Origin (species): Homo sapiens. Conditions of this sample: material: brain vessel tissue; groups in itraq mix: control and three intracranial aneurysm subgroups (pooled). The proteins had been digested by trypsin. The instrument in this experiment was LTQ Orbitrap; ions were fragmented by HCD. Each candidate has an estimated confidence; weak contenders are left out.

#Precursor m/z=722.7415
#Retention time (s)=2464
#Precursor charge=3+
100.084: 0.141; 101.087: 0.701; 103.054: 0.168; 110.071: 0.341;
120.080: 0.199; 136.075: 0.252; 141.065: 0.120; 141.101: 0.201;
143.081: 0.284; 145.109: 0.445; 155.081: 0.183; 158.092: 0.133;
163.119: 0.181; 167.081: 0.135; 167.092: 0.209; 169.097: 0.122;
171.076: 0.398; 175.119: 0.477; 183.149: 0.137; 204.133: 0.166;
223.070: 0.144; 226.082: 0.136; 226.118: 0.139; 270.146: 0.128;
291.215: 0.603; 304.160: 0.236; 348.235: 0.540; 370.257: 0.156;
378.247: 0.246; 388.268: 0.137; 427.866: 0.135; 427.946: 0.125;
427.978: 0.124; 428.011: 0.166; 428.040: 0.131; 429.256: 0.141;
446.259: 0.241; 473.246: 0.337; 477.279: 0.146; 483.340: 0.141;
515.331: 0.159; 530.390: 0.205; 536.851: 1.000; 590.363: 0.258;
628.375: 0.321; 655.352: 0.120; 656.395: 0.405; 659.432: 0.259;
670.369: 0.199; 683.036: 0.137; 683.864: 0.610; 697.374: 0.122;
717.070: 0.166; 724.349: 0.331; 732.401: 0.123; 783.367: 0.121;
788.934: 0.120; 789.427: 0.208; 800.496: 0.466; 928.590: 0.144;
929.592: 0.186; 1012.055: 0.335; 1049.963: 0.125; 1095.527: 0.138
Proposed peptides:
  [iTRAQ4plex]-LK[iTRAQ4plex]EC[Carbamidomethyl]C[Carbamidomethyl]DK[iTRAQ4plex]PLLE[Carbamidomethyl]K[iTRAQ4plex] (confidence 90%)
Molecular formula: C83[13C]12H164N22[15N]4O26S2 | Precursor mass error: -0.4 ppm | Cleavages seen: 7 of 11 | From protein: Albumin (ALB, P02769) | Residues: 298-309 | Protein's organism: Bos taurus | Measured neutral mass: 2165.203 Da | Stretches of unproven order: L1-K2, C4-D6, P8-L9
Fragment assignments: {"291.215": "y1", "477.279": "y2", "590.363": "y3", "800.496": "y5", "536.851": "y6++", "530.390": "b2", "659.432": "b3", "683.864": "b7++", "788.934": "b9++", "717.070": "prec-NH3+++", "483.340": "int. K[iTRAQ4plex]PL", "145.109": "whole tag"}